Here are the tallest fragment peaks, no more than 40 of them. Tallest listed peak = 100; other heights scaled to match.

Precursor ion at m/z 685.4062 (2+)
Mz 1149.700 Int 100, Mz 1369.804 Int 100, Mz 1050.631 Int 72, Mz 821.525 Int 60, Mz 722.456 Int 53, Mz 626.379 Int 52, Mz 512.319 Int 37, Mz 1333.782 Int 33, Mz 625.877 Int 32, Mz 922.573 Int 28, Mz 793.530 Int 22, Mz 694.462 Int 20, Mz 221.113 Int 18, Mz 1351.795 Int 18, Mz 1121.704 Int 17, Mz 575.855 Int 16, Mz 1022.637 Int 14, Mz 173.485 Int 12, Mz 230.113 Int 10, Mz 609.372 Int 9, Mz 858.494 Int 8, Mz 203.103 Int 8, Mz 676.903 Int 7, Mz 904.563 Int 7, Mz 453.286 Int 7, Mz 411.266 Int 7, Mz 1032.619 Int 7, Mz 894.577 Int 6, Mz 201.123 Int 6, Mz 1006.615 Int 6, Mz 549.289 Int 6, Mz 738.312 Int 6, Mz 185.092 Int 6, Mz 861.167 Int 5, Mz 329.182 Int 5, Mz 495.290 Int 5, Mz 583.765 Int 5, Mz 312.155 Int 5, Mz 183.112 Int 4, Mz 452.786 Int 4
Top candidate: RLLEPLVTQVTT, 99%
Molecular formula: C61H108N16O19
Cleavages seen: 8 of 11
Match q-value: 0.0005
Observed mass: 1368.798 Da
Assigned peaks: 183.112 -> int. VT-H2O, 201.123 -> int. VT, 203.103 -> y2-H2O, 221.113 -> y2, 230.113 -> int. TQ, 329.182 -> int. VTQ, 411.266 -> b7++, 452.786 -> b8-H2O++, 495.290 -> b4-NH3, 512.319 -> b4, 549.289 -> y5, 609.372 -> b5, 625.877 -> b11++, 694.462 -> a6, 722.456 -> b6, 793.530 -> a7, 821.525 -> b7, 858.494 -> y8, 894.577 -> a8, 904.563 -> b8-H2O, 922.573 -> b8, 1022.637 -> a9, 1032.619 -> b9-H2O, 1050.631 -> b9, 1121.704 -> a10, 1149.700 -> b10, 1369.804 -> prec

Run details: The sample material stems from Homo sapiens. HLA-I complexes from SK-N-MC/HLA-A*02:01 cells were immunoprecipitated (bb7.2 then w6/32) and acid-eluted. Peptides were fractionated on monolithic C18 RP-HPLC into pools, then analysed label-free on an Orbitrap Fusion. Sample conditions: run type: fraction series; strain: SK-N-MC expressing HLA-A*02:01; material: cells; health: Ewing sarcoma; treatment: untreated; extract: HLA class I peptides (bb7.2 immunoprecipitation); fraction: 3. Enzyme field: none; sample not digested. Mass spectrometer used: Orbitrap Fusion.